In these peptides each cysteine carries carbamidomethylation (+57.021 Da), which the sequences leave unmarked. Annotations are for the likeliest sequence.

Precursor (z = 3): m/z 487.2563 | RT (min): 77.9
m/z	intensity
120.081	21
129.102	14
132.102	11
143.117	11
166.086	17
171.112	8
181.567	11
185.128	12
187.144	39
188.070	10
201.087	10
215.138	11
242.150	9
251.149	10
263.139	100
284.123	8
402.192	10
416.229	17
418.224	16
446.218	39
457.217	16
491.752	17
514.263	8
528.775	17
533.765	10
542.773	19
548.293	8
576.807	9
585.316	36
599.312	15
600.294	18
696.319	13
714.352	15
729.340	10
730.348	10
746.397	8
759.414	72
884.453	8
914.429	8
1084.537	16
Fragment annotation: 166.09 [y1+], 263.14 [y2+], 746.40 [y7+], 457.22 [b4+], 585.32 [b5+], 714.35 [b6+], 914.43 [b8+], 514.26 [b9++], 1084.54 [b10+], 542.77 [b10++], 599.31 [b11++], 533.77 [b10-H2O++], 143.12 [LG-CO internal], 171.11 [LG internal], 201.09 [EA internal], 120.08 [F immonium]
Candidates, best first:
* RQGDKEAELGLPF: 99%
Modifications: none
Monoisotopic mass: 1458.7467 Da
Precursor mass error: +0.3 ppm
Bonds covered: 8 of 12
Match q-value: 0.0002
Observed mass: 1458.747 Da
Stretches of unproven order: R1-D4, A7-E8

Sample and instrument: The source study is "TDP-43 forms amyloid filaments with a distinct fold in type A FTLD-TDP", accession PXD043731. The specimen is from Homo sapiens. The enzyme used for digestion was chymotrypsin. The instrument in this experiment was Orbitrap Eclipse; ions were fragmented by HCD.